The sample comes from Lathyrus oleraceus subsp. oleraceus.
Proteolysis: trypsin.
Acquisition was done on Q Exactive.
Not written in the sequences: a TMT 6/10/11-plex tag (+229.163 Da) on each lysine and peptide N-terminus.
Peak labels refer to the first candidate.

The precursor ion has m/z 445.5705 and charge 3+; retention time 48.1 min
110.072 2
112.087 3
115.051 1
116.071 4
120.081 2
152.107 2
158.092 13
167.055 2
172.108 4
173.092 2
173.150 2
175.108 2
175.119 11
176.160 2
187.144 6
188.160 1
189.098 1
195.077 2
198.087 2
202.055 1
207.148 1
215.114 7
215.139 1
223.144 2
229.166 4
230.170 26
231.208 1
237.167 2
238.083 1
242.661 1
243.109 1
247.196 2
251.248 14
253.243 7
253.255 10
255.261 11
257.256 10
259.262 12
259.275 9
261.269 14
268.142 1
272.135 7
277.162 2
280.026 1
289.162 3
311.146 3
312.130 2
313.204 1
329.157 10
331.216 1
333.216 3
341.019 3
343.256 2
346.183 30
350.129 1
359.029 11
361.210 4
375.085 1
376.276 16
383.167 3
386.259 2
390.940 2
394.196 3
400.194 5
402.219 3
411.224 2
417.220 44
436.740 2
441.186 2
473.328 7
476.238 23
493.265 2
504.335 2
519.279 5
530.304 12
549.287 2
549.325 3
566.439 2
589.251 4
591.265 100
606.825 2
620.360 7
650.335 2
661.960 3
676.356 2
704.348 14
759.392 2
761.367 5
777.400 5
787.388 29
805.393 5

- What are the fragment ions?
  175.119 y1 | 289.162 y3 | 346.183 y4 | 417.220 y5 | 530.304 y6 | 361.210 b1 | 476.238 b2 | 591.265 b3 | 704.348 b4 | 805.393 b5 | 158.092 y1-NH3 | 215.114 y2-NH3 | 272.135 y3-NH3 | 329.157 y4-NH3 | 400.194 y5-NH3 | 787.388 b5-H2O | 333.216 a1 | 676.356 a4 | 777.400 a5 | 115.051 int(GG) | 187.144 int(LT-CO) | 215.139 int(LT) | 243.109 int(AGGG) | 112.087 Imm-R-NH3 | 230.170 whole tag

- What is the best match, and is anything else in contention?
  MDDLTIAGGGR [very high]